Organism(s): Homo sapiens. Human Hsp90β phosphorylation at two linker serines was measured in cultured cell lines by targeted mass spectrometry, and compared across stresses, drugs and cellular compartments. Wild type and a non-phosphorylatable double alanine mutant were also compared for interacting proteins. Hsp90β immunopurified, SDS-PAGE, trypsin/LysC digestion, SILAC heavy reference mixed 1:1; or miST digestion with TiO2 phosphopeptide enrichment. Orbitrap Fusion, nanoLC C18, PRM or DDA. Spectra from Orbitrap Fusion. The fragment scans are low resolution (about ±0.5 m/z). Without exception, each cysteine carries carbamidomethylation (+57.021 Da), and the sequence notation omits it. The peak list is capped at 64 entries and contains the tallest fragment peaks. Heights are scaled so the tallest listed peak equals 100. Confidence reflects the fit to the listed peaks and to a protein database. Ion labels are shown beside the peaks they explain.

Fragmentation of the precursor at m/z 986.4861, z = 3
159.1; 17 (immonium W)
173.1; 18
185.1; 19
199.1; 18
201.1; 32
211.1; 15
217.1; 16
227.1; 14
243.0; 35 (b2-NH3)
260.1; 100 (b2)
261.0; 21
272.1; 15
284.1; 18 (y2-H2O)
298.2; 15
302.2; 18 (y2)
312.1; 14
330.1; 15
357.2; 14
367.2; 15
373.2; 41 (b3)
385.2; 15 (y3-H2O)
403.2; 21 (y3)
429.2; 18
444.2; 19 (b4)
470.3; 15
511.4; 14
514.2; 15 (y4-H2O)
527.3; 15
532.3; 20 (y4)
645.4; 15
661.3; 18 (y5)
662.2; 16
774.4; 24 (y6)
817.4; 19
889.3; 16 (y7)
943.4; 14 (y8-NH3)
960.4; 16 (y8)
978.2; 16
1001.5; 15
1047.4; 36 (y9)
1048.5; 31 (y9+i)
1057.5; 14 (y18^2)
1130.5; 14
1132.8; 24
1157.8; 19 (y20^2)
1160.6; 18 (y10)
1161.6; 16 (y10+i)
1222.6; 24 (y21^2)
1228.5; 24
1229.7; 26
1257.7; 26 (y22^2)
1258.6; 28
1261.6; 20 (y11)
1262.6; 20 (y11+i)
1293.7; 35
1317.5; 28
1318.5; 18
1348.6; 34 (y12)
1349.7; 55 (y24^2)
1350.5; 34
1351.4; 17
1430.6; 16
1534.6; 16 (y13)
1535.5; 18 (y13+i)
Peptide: MQLAAESLQEADK(+8)WSTLSADIEETFK(+8), firm
Chemical formula: C116[13C]12H201N27[15N]4O46S | Calculated monoisotopic mass: 2956.4347 Da | Backbone bonds with an ion: 18 of 25 | From protein: Conserved oligomeric Golgi complex subunit 7 (COG7, P83436) | Neutral mass: 2956.436 Da | Stretches of unproven order: M1-Q2, S7-L8, Q9-K13, F25-K26